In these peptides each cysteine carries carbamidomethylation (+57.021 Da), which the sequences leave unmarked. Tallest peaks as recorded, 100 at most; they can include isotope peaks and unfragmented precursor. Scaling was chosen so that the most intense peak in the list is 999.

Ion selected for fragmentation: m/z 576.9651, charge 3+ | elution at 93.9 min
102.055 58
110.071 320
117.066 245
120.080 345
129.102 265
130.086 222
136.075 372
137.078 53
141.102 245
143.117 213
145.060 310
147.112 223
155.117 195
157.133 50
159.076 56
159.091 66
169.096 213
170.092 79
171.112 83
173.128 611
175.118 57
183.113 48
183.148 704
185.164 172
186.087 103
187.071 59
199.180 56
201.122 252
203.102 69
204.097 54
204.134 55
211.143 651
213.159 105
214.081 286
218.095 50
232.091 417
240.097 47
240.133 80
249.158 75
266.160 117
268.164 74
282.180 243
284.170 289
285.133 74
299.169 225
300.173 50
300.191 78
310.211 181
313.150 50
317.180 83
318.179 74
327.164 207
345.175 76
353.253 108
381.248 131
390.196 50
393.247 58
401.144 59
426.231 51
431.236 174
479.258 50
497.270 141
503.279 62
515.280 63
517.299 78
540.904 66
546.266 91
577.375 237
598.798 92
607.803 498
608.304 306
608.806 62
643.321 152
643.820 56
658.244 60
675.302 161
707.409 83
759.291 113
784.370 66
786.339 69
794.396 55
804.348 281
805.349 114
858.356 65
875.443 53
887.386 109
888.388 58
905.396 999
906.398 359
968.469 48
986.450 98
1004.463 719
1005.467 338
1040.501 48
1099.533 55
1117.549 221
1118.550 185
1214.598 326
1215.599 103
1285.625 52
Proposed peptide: SGSIVAPLVTEEDFHK (0.99)
Mods: none | Calculated monoisotopic mass: 1727.8730 Da | Precursor mass error: +0.3 ppm | Matched intensity: 81% | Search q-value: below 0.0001 | Precursor neutral mass: 1727.873 Da
Fragment annotation:
m/z 905.396: y7
m/z 1004.463: y8
m/z 183.148: internal PL-CO
m/z 211.143: internal PL
m/z 173.128: internal SI-CO
m/z 607.803: y10²⁺
m/z 232.091: b3
m/z 906.398: y7 isotope
m/z 120.080: imm(F)
m/z 1005.467: y8 isotope
m/z 1214.598: y10
m/z 110.071: imm(H)
m/z 145.060: b2
m/z 608.304: y10²⁺ isotope
m/z 284.170: y2
m/z 214.081: b3-H2O
m/z 804.348: y6
m/z 129.102: y1-H2O
m/z 201.122: internal SI
m/z 141.102: internal AP-CO
m/z 117.066: a2
m/z 282.180: internal APL
m/z 147.112: y1
m/z 130.086: y1-NH3
m/z 1117.549: y9
m/z 143.117: internal VA-CO
m/z 169.096: internal AP
m/z 327.164: b4-H2O
m/z 1118.550: y9 isotope
m/z 310.211: internal PLV
m/z 431.236: y3
m/z 185.164: internal IV-CO
m/z 675.302: y5
m/z 643.321: y11²⁺
m/z 497.270: b6-H2O
m/z 381.248: internal IVAP
m/z 266.160: y2-H2O
m/z 805.349: y6 isotope
m/z 887.386: y7-H2O
m/z 213.159: internal IV
m/z 1215.599: y10 isotope
m/z 986.450: y8-H2O
m/z 598.798: y10-H2O²⁺
m/z 546.266: y4
m/z 707.409: b8-H2O
m/z 171.112: internal VA
m/z 317.180: a4
m/z 300.191: internal SIV
m/z 345.175: b4
m/z 285.133: internal FH
m/z 268.164: internal VAP
m/z 786.339: y6-H2O
m/z 515.280: b6
m/z 608.806: y10²⁺ 2nd isotope
m/z 102.055: imm(E)
m/z 888.388: y7-H2O isotope
m/z 643.820: y11²⁺ isotope
m/z 1099.533: y9-H2O
m/z 204.097: a3
m/z 1285.625: y11
m/z 426.231: b5-H2O
m/z 183.113: internal SI-H2O

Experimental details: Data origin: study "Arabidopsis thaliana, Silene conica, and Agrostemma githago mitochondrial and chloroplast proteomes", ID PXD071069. Recorded for this sample: organism: Arabidopsis thaliana; strain: Col-0; material: purified chloroplasts from rosette leaves; time: about 9 weeks after sowing; medium: potting mix, short day (10 h light); extract: PreOmics iST lysis, S-trap tryptic digest. Cleavage enzyme: trypsin. For these measurements the instrument was Q Exactive HF and fragmentation was done by HCD.